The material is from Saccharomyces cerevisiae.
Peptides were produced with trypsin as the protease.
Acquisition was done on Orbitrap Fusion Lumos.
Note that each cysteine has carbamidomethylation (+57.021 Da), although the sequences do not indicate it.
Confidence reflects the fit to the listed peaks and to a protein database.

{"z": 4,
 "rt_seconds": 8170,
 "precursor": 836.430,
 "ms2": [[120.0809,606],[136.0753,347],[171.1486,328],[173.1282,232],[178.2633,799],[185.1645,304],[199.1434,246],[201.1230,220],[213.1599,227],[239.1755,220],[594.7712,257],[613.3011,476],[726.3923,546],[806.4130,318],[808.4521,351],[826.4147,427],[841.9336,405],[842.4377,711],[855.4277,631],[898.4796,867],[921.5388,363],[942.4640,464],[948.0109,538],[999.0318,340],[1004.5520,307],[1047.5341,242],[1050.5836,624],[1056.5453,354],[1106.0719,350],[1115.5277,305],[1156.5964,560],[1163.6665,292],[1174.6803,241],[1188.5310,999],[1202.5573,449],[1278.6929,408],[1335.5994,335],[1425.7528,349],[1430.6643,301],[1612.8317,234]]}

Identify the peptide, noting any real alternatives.
NRNEVLESMDFLVLADAFDIELSEFGIKK [0.99]

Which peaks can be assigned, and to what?
808.4521 y7; 921.5388 y8; 1050.5836 y9; 1163.6665 y10; 1278.6929 y11; 1425.7528 y12; 806.4130 y14(2+); 841.9336 y15(2+); 898.4796 y16(2+); 948.0109 y17(2+); 1004.5520 y18(2+); 613.3011 b5; 726.3923 b6; 855.4277 b7; 942.4640 b8; 1188.5310 b10; 594.7712 b10(2+); 1335.5994 b11; 1430.6643 b12-18; 173.1282 LS-28 internal; 185.1645 VL-28 internal; 201.1230 LS internal; 213.1599 VL internal; 120.0809 Imm-F; 842.4377 y15(2+) iso1

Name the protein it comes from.
Condensin complex subunit 1 (YCS4, Q06156), residues 555 to 583.

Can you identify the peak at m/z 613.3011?
m/z 613.3011 = b5; the first 5 residues (NRNEV), charge 1+.